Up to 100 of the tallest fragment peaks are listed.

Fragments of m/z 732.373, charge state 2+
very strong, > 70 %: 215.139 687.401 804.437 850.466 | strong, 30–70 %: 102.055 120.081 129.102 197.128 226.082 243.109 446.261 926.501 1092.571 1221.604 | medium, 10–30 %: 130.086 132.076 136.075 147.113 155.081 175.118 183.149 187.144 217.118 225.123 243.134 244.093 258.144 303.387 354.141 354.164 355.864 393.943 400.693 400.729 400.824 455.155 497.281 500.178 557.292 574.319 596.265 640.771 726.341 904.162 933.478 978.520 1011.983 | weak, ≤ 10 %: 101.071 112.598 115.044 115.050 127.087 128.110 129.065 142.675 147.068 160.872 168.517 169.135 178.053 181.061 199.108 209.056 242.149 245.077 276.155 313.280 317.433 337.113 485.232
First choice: ELENQYLQGLEK (confident, 99%)
Elemental formula: C64H102N16O23; Explained intensity: 55%; Species: Schistosoma mansoni; Observed mass: 1462.731 Da
Fragment matches:
687.401,y6
215.139,a2
850.466,y7
446.261,y4
1092.571,y9
1221.604,y10
243.109,internal NQ
226.082,internal EN-H2O
129.102,y1-H2O
102.055,a1
147.113,y1
557.292,y5-NH3
574.319,y5
258.144,y2-H2O
225.123,b2-H2O
136.075,immonium Y
596.265,b5-H2O
978.520,y8
244.093,internal EN
130.086,y1-NH3
243.134,b2
354.164,b3-H2O
485.232,internal LENQ
276.155,y2
242.149,internal LQ
101.071,immonium Q

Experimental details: The biological source of the sample is Schistosoma mansoni. Conditions of this sample: material: esophageal fragment of adult worm; time: adult, 45 days after mouse infection. Protease used: trypsin. MS/MS acquired on Q Exactive HF.